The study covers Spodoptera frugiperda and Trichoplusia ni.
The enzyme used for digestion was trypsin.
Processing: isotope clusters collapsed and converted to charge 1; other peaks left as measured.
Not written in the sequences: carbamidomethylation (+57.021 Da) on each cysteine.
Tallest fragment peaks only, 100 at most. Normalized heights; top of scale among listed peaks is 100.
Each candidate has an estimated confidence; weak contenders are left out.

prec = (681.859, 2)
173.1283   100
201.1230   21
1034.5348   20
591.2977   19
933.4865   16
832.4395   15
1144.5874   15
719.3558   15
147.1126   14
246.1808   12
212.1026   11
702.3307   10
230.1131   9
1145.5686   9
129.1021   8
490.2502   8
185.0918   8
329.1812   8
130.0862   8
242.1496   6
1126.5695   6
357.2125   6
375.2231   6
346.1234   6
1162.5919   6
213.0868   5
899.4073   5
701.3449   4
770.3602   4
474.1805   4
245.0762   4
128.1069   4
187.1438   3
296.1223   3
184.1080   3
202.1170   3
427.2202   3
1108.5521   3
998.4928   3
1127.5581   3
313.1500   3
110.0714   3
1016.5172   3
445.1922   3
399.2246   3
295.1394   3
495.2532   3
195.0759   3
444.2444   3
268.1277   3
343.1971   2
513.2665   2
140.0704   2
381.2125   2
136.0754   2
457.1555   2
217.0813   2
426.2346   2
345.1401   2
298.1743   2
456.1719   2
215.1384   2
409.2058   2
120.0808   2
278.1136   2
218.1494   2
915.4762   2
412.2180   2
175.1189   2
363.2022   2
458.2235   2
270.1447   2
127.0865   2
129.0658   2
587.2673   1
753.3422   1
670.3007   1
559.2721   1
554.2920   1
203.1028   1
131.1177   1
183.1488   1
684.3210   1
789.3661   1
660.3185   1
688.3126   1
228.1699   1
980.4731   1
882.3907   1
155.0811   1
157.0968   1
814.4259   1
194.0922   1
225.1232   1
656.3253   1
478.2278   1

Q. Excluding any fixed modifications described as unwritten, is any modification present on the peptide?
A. No, there is none to report.

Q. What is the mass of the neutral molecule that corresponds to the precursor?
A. Mass (neutral) 1361.703 Da, computed as (m/z − 1.00728) × 2.

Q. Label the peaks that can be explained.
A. {"y1": 147.1126, "y2": 246.1808, "y3": 375.2231, "y4": 490.2502, "y5": 591.2977, "y6": 719.3558, "y7": 832.4395, "y8": 933.4865, "y9": 1034.5348, "y10": 1162.5919, "b2": 201.1230, "b3": 329.1812, "y1-H2O": 129.1021, "y1-NH3": 130.0862, "y2-H2O": 228.1699, "y3-H2O": 357.2125, "y6-H2O": 701.3449, "y6-NH3": 702.3307, "y7-H2O": 814.4259, "y8-H2O": 915.4762, "y9-H2O": 1016.5172, "y10-H2O": 1144.5874, "y10-NH3": 1145.5686, "b4-H2O": 412.2180, "b5-H2O": 513.2665, "a2": 173.1283, "internal TT-H2O": 185.0918, "internal TL-CO": 187.1438, "internal QT-CO": 202.1170, "internal TT": 203.1028, "internal QT-H2O": 212.1026, "internal TL": 215.1384, "internal TD": 217.0813, "internal QT": 230.1131, "internal IQ": 242.1496, "internal DE": 245.0762, "internal IQT": 343.1971, "internal QTD": 345.1401, "internal TDE": 346.1234, "internal IQTT": 444.2444, "internal TDEV": 445.1922, "internal LQTD": 458.2235, "internal QTDE": 474.1805}

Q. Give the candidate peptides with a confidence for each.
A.
#1 SIQTTLQTDEVK (confidence 99%)

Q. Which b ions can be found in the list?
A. b2 and b3.

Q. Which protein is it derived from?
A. Erlin-2 (LOC118271653, A0A2H1WGN6, Spodoptera frugiperda), residues 61 to 72 (shared; other genes: 1).

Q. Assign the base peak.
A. The identity of the m/z 173.1283 peak is a2: the first 2 residues (SI), charge 1+, minus CO.